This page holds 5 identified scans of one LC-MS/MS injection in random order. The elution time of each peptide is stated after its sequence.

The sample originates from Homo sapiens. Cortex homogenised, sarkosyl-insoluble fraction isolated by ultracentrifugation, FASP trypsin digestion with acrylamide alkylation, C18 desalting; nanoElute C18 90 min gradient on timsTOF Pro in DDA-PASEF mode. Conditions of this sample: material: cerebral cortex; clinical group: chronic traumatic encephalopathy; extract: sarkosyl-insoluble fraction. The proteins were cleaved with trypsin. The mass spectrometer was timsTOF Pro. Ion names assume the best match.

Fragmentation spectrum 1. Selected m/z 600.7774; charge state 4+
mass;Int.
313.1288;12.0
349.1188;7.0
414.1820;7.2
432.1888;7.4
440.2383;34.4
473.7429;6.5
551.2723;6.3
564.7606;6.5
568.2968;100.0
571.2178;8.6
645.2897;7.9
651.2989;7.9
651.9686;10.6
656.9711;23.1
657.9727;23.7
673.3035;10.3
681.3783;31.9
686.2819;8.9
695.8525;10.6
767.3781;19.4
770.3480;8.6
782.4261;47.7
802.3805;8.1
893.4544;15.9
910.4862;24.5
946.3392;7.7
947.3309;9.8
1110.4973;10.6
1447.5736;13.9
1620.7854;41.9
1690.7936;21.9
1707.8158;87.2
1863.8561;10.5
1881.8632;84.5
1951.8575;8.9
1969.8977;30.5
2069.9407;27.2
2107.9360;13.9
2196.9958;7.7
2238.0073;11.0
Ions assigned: 313.13 b3-H2O, 349.12 int. SC[Propionamide]S, 414.18 b4-H2O, 432.19 b4, 440.24 y3, 551.27 y4-NH3, 564.76 y19++++, 568.30 y4, 656.97 y17+++, 681.38 y5, 767.38 y13++, 782.43 y6, 802.38 y14-NH3++, 893.45 y7-NH3, 910.49 y7, 1620.79 y14, 1690.79 y15-NH3, 1707.82 y15, 1863.86 y16-H2O, 1881.86 y16, 1951.86 y17-NH3, 2069.94 y18, 2238.01 y19-H2O
Match: GSWTSC[Propionamide]SSGSHDNIQTIQHQR
Assignment confidence: almost certain
Retention time: 27.2 min

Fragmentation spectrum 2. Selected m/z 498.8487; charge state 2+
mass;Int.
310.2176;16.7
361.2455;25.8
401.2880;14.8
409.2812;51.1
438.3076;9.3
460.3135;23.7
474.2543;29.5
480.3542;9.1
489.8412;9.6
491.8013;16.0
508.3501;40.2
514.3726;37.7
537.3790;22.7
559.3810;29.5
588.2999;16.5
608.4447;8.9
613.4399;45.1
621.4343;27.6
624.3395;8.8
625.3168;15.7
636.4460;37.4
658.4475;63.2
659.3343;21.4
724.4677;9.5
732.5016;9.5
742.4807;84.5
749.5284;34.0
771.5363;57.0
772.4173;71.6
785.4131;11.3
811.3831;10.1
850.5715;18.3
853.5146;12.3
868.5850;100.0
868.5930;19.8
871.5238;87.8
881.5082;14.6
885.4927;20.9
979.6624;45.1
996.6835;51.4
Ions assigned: 310.22 b6-NH3++, 361.25 y3, 409.28 int. PIVV, 438.31 b4, 460.31 y4, 489.84 prec-H2O++, 508.35 int. PIVVV, 537.38 b5, 559.38 y5, 621.43 int. PIVVVL, 636.45 b6, 658.45 y6, 732.50 b7-NH3, 749.53 b7, 771.54 y7, 850.57 b8, 868.59 y8, 996.68 prec
Match: KPIVVVLTK
Assignment confidence: almost certain
Retention time: 31.8 min

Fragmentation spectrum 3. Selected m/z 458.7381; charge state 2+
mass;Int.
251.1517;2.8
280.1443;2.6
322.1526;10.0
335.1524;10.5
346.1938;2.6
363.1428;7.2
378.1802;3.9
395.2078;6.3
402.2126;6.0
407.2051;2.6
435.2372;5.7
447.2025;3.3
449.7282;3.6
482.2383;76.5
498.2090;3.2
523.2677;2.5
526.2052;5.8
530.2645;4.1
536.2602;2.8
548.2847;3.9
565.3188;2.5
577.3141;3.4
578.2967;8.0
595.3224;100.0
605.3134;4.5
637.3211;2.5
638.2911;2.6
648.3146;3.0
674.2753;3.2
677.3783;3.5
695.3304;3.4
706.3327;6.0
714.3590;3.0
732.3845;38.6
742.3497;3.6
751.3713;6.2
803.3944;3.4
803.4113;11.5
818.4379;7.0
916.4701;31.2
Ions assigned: 251.15 int. HL, 322.15 b3, 378.18 y3-NH3, 395.21 y3, 402.21 y7++, 435.24 b4, 449.73 prec-H2O++, 482.24 y4, 577.31 y5-H2O, 578.30 y5-NH3, 595.32 y5, 714.36 a7, 732.38 y6, 742.35 b7, 803.41 y7, 916.47 prec
Match: [Acetyl]-AAHLSYGR
Assignment confidence: almost certain
Retention time: 24.6 min

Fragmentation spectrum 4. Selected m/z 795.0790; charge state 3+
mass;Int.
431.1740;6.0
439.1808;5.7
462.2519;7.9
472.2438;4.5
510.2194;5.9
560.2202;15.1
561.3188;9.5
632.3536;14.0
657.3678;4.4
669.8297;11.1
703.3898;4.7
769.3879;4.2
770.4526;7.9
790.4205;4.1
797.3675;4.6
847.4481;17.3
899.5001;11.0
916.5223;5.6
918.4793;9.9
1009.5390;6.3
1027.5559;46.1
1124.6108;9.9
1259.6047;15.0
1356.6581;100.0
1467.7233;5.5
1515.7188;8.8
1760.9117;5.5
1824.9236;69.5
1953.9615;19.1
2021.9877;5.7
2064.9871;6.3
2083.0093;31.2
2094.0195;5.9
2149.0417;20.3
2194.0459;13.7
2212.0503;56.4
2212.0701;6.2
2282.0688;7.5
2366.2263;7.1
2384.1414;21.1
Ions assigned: 439.18 int. PPDE, 462.25 y3, 510.22 int. PPDEA, 561.32 y4, 632.35 y5, 657.37 b5, 669.83 y13-H2O++, 703.39 y6, 770.45 b6, 790.42 y7, 847.45 y8, 899.50 b7, 918.48 y9, 1009.54 b8-H2O, 1027.56 b8, 1124.61 b9, 1259.60 y12, 1356.66 y13
Match: KQIWTLEQPPDEAGSAAVC[Propionamide]LR
Assignment confidence: almost certain
Retention time: 65.4 min

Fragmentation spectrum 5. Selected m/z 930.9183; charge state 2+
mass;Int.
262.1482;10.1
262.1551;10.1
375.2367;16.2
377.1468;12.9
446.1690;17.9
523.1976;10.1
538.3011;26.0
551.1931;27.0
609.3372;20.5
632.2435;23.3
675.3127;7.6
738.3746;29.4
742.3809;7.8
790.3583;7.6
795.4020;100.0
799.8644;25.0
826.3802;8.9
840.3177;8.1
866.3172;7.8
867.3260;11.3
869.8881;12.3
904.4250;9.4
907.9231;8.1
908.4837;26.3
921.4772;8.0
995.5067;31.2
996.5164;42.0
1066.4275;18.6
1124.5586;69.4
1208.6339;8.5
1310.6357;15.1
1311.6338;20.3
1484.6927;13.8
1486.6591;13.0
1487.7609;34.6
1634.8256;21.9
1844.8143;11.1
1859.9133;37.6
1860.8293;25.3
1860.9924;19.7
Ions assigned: 262.15 y2, 375.24 y3, 377.15 b3, 523.20 a4, 538.30 y4, 551.19 b4, 609.34 y5, 738.37 y6, 795.40 y7, 799.86 y13++, 866.32 b6, 908.48 y8, 995.51 y9, 1066.43 b8, 1124.56 y10, 1310.64 y11, 1311.63 y11 isotope, 1484.69 y12, 1860.83 prec
Match: DFNC[Propionamide]WESLGEAYLSR
Assignment confidence: almost certain
Retention time: 89.5 min